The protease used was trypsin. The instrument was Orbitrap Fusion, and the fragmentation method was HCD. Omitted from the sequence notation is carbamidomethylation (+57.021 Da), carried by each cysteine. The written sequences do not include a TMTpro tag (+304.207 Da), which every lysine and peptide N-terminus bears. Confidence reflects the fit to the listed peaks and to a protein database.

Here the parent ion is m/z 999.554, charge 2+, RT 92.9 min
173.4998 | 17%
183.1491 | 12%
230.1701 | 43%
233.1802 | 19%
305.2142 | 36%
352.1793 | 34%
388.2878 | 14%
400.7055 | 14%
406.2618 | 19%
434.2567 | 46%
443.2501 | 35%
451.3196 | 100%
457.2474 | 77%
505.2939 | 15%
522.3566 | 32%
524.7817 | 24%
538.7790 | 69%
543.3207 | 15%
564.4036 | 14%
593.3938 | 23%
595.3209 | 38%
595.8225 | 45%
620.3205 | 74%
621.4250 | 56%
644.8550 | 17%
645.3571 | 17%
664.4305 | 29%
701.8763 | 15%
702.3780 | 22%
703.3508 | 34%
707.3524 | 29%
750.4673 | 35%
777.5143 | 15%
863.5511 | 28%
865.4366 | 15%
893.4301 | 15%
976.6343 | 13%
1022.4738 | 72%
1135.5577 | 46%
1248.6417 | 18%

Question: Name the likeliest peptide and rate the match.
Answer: EADSWEIIEGLK (secure, 99%)

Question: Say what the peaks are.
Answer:
y1	451.3196
y2	564.4036
y3	621.4250
y4	750.4673
y5	863.5511
y6	976.6343
b1	434.2567
b2	505.2939
b3	620.3205
b4	707.3524
b5	893.4301
b6	1022.4738
b7	1135.5577
b8	1248.6417
a1	406.2618
a5	865.4366
tag ion	305.2142

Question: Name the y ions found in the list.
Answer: y1, y2, y3, y4, y5 and y6.

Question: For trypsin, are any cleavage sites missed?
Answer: No missed cleavages.

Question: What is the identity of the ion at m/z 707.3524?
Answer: m/z 707.3524 is b4: the first 4 residues (EADS), charge 1+.

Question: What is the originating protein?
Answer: Oxysterol-binding protein (Osbpl6, A6HMH4), residues 66 to 77.